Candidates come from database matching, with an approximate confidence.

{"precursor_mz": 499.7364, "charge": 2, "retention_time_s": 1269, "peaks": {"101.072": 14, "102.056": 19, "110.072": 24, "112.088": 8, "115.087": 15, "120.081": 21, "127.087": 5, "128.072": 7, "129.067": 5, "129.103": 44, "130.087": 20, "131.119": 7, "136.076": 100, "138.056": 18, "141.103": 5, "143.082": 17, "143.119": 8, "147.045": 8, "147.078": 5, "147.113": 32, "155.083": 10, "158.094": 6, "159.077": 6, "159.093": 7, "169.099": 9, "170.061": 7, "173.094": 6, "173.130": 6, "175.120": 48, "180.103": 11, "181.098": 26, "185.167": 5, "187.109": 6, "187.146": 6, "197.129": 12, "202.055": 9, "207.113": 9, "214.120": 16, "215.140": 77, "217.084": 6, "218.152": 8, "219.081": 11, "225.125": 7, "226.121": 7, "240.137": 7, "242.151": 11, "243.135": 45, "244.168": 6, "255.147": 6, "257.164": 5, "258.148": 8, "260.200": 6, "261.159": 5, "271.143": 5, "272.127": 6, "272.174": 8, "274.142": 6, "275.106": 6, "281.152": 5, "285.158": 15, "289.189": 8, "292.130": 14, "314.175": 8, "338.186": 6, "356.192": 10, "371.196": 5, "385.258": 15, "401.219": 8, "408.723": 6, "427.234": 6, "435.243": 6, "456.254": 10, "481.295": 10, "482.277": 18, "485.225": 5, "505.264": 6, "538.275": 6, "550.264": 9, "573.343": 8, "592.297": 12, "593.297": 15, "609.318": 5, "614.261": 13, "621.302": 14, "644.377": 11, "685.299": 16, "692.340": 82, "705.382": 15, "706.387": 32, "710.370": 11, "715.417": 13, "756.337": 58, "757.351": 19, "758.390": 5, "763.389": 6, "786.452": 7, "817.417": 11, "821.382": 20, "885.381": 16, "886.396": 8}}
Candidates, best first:
  LEAAEM(+15.99)YR | confident, 99%
Elemental formula: C42H67N11O15S; Intensity explained: 40%; Bond coverage: 7 of 7; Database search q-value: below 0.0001; Protein: Uridine 5'-monophosphate synthase (UMPS, P11172); Position in protein: 460-467; Protein's organism: Homo sapiens; Precursor neutral mass: 997.458 Da
What each peak is: 102.056 imm. E | 112.088 imm. R-NH3 | 136.076 imm. Y | 158.094 y1-NH3 | 175.120 y1 | 215.140 a2 | 225.125 b2-H2O | 243.135 b2 | 272.127 internal EAA | 314.175 b3 | 338.186 y2 | 485.225 y3 | 550.264 y4-CH4SO | 614.261 y4 | 621.302 y5-CH4SO | 685.299 y5 | 692.340 y6-CH4SO | 756.337 y6 | 821.382 y7-CH4SO | 885.381 y7

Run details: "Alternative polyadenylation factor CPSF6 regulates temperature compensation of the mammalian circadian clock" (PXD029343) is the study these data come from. The specimen is from Homo sapiens. Cells lysed in 4% SDS, reduced/alkylated, acetone-precipitated, LysC/trypsin digested, SDB-RPS StageTip cleanup; 120-min gradient on 50-cm C18 column, nanoLC 1200 coupled to Q Exactive HF-X, data-dependent top-15, label-free quantification. Sample details: strain: U-2 OS; material: cells. Proteins were cut into peptides with trypsin. These are HCD spectra.